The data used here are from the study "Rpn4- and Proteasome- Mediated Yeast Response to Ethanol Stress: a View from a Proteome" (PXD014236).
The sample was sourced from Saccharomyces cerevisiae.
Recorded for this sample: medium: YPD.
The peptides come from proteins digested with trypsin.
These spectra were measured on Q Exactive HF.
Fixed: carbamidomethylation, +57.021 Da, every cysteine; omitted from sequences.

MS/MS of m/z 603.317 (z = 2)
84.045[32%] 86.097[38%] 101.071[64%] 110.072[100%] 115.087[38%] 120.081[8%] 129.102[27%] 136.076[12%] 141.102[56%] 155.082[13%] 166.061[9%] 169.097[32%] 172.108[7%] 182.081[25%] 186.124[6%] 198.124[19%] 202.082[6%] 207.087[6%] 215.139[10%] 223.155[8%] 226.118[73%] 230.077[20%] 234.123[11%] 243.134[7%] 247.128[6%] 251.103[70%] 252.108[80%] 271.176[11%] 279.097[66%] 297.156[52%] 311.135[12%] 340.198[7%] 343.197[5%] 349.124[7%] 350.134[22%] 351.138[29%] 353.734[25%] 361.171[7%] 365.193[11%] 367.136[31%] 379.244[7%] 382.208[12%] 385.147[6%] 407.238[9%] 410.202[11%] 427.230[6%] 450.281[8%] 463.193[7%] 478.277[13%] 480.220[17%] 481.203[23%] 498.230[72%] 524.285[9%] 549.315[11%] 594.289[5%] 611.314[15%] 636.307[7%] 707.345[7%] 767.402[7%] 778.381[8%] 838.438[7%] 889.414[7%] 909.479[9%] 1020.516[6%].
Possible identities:
1. APQAAGVIHNDL (0.99)
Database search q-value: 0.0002
From protein: Obg-like ATPase 1 (OLA1, P38219)
Location: 329-340
Neutral mass: 1204.619 Da
Labelled peaks: 84.045 is imm Q-NH3, 86.097 is imm L/I, 101.071 is imm Q, 110.072 is imm H, 141.102 is a2, 169.097 is b2, 247.128 is y2, 297.156 is b3, 361.171 is y3, 365.193 is internal-IHN, 367.136 is internal-HND, 407.238 is internal-GVIH, 480.220 is y4-H2O, 481.203 is y4-NH3, 498.230 is y4, 524.285 is internal-PQAAGV, 594.289 is y5-NH3, 611.314 is y5, 767.402 is y7, 838.438 is y8, 909.479 is y9, 1020.516 is y10-NH3